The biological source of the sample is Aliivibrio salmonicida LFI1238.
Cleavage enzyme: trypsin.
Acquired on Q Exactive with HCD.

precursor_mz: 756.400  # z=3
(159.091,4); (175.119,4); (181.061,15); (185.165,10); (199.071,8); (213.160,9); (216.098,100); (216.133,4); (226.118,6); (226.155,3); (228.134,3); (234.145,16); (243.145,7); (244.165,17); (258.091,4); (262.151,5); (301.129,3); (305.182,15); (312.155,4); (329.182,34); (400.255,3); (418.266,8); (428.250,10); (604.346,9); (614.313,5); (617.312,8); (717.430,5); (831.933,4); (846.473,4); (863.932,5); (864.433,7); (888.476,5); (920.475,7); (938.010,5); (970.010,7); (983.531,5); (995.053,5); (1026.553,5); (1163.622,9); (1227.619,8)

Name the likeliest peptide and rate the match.
SQIVINKQEPM(+15.99)HEIWLASK
Match confidence: 99%
Could also be: none

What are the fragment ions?
y2 234.145; y3 305.182; y4 418.266; y5 604.346; y6 717.430; y7 846.473; y8 983.531; y10 1227.619; y10 2+ 614.313; y14 2+ 863.932; y15 2+ 920.475; y16 2+ 970.010; y17 2+ 1026.553; b2 216.098; b3 329.182; b4 428.250; y2-H2O 216.133; y4-H2O 400.255; y10-CH4SO 1163.622; y14-CH4SO 2+ 831.933; y15-CH4SO 2+ 888.476; y16-CH4SO 2+ 938.010; b2-NH3 199.071; b3-NH3 312.155; int IV-CO 185.165; int IV 213.160; int IN 228.134; int NK 243.145; immonium W 159.091; y14 2+ 13C 864.433

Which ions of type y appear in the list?
y2, y3, y4, y5, y6, y7, y8, y10, y14, y15, y16 and y17.

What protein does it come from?
Iron-sulfur cluster assembly protein CyaY (cyaY, B6EP83), residues 45 to 63.

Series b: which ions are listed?
b2, b3 and b4.

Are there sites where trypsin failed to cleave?
It contains 1, located after K7.